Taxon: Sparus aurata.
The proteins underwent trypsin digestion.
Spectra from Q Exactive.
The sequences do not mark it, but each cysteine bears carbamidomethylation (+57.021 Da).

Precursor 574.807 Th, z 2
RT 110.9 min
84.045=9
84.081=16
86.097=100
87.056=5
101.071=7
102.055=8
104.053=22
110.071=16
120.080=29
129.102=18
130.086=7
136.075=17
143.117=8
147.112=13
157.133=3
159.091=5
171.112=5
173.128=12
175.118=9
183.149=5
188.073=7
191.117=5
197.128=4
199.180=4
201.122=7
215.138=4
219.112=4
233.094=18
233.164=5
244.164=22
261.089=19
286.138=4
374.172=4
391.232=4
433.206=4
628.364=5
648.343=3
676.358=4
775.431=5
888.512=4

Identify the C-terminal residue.
K (lysine).

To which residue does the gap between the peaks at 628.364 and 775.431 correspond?
Delta = 147.067; match: phenylalanine (F) (residue mass 147.068).

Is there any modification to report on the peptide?
No, there is none to report.

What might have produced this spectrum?
MELFADVVPK (prob. 99%)

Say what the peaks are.
m/z 86.10: imm. L/I
m/z 120.08: imm. F
m/z 244.16: y2
m/z 104.05: imm. M
m/z 261.09: b2
m/z 129.10: y1-H2O
m/z 233.09: a2
m/z 84.08: imm. K-NH3
m/z 147.11: y1
m/z 84.05: imm. E-H2O
m/z 102.06: imm. E
m/z 130.09: y1-NH3
m/z 628.36: y6
m/z 191.12: int FA-CO
m/z 775.43: y7
m/z 197.13: int VP
m/z 286.14: int ADV
m/z 433.21: int FADV
m/z 888.51: y8
m/z 374.17: b3
m/z 219.11: int FA

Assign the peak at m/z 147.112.
The ion y1 gives the peak at m/z 147.112; it corresponds to the last residue (K), charge 1+.

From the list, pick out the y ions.
y1, y2, y6, y7 and y8.

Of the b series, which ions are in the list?
b2 and b3.

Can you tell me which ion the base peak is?
m/z: 86.097 | Ion: imm. L/I | Description: the immonium ion of leucine or isoleucine